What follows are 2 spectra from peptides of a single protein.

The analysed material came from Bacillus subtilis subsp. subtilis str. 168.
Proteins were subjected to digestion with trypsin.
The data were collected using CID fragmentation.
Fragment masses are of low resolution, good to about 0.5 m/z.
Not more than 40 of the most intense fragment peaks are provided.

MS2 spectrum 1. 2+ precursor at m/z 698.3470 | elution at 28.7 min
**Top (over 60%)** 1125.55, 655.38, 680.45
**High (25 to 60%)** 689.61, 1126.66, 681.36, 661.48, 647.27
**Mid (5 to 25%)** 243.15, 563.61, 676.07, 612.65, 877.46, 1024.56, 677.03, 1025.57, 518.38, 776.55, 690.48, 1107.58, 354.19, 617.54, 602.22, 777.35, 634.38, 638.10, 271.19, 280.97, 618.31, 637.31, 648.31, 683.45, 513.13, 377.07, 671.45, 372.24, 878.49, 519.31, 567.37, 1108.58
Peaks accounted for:
243.15 a2
271.19 b2
354.19 b3-H2O
513.13 y8++
518.38 y4
519.31 b4
563.61 y9++
647.27 y5
648.31 y5 13C
689.61 parent-H2O++
776.55 y6
777.35 y6 13C
877.46 y7
1024.56 y8
1107.58 y9-H2O
1125.55 y9
1126.66 y9 13C
Peptide call: (cam)-NVTFTEEQRSK
Confidence: very likely

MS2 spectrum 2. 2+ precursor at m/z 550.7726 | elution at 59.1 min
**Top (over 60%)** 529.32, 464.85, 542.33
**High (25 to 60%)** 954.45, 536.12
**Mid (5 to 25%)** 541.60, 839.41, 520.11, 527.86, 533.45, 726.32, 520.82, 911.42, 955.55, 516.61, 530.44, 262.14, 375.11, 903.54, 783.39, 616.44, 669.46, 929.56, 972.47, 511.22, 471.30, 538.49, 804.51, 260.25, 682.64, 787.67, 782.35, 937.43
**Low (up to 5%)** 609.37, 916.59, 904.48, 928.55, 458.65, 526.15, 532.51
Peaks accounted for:
262.14 y2
375.11 y3
464.85 y7++
541.60 parent-H2O++
609.37 y5
726.32 b5
839.41 b6
911.42 y7-NH3
928.55 y7
937.43 b7-NH3
954.45 b7
955.55 b7 13C
Peptide call: (carb)-EYRAYLDK
Confidence: very likely

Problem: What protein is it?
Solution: DNA-directed RNA polymerase subunit beta' (rpoC, P37871).

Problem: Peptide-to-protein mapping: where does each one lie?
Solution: EYRAYLDK (154-161), NVTFTEEQRSK (546-556).

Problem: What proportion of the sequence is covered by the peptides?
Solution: Coverage by residue: 19 of 1199 (2%).